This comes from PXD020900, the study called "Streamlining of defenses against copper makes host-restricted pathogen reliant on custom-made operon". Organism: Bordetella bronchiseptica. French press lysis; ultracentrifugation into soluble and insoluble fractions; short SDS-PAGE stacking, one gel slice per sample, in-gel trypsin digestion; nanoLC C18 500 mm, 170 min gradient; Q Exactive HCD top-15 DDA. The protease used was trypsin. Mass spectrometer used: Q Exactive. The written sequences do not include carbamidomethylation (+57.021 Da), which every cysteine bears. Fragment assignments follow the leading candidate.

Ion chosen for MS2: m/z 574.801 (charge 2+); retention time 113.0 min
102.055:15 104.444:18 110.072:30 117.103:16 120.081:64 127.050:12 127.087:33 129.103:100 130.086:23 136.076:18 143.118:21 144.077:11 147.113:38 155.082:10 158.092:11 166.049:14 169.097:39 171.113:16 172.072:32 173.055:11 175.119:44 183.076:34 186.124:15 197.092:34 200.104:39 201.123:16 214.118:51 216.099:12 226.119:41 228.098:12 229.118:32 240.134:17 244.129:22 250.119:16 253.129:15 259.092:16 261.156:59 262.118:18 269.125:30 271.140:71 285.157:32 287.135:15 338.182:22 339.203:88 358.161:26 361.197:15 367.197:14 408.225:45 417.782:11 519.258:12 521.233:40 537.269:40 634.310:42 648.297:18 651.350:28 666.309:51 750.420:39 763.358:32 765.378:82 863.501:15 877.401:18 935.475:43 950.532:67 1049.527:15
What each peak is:
- 102.055: imm E
- 120.081: imm F
- 129.103: y1-H2O
- 130.086: y1-NH3
- 147.113: y1
- 186.124: a2
- 197.092: b2-NH3
- 214.118: b2
- 244.129: y2-NH3
- 253.129: b3-H2O
- 261.156: y2
- 271.140: b3
- 285.157: int NGL
- 358.161: int VEE
- 367.197: b4-NH3
- 408.225: y3
- 519.258: y4-H2O
- 537.269: y4
- 648.297: y5-H2O
- 666.309: y5
- 765.378: y6
- 935.475: y8
- 1049.527: y9
Proposed sequence: VNGLVEEFNK, probability 0.99
Elemental formula: C51H81N13O17; Intensity explained: 46%; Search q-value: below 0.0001; Protein's organism: Bordetella bronchiseptica; Neutral mass: 1147.587 Da
Probable co-eluting peptide: AQSIVIAEYR (2+), giving y1 175.119, b2 200.104, b3 287.135, y2 338.182, y5 651.350, y6 750.420, y7 863.501, y8 950.532